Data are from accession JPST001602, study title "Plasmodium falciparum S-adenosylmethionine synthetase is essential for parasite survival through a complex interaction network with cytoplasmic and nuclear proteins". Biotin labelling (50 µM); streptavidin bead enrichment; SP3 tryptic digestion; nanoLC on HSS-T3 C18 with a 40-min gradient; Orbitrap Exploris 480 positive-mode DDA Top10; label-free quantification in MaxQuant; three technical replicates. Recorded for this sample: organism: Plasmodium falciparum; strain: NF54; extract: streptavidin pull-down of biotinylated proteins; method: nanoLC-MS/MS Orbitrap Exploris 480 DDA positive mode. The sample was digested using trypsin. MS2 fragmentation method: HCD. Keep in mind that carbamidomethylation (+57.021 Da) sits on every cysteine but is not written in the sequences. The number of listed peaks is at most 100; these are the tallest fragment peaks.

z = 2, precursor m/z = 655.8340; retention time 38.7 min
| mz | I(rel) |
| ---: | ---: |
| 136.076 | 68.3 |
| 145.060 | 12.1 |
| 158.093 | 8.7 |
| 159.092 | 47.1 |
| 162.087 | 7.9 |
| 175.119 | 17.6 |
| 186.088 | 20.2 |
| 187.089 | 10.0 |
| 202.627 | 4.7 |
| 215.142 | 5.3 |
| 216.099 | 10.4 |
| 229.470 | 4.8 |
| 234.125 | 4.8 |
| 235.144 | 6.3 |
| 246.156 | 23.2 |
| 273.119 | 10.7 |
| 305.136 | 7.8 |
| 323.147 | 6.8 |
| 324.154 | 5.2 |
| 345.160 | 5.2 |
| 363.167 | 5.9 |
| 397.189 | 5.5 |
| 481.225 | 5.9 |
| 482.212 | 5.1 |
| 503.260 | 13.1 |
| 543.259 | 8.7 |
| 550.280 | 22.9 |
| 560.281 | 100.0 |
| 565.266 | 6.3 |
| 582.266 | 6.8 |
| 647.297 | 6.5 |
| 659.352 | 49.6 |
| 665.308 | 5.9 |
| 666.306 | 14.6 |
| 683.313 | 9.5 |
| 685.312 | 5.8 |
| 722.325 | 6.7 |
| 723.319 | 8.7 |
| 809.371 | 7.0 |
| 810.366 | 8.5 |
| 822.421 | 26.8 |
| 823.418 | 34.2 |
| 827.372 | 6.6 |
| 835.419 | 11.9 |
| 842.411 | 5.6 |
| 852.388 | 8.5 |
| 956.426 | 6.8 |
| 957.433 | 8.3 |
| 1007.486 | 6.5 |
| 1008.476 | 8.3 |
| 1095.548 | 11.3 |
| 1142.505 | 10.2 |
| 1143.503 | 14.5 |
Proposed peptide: NTFILGDPFMR
Match confidence: 99%
PTMs: none | Molecular formula: C60H91N15O16S | Monoisotopic mass: 1309.6489 Da | Precursor error: +3.5 ppm | Intensity explained: 16% | Precursor neutral mass: 1309.653 Da | Residues the ladder does not order: N1-T2, P8-M10
Peak labels: {"550.280": "y(4)+", "175.119": "y(1)+", "835.419": "y(7)+", "1095.548": "y(9)+", "216.099": "b(2)+", "158.093": "y(1)-NH3+", "722.325": "y(6)+", "647.297": "y(5)-H2O+", "665.308": "y(5)+", "363.167": "b(3)+", "345.160": "b(3)-H2O+", "324.154": "y(5)-H2O++"}
Apparently also in the isolation window: NAHSATTWSGQYVGGAEAR, 3+, precursor 654.98. Ions: b(2)+ 186.088, y(2)+ 246.156, b(3)+ 323.147, y(5)+ 503.260, y(6)+ 560.281, b(6)+ 582.266, y(7)+ 659.352, b(7)+ 683.313, b(9)+ 956.426, y(10)+ 1007.486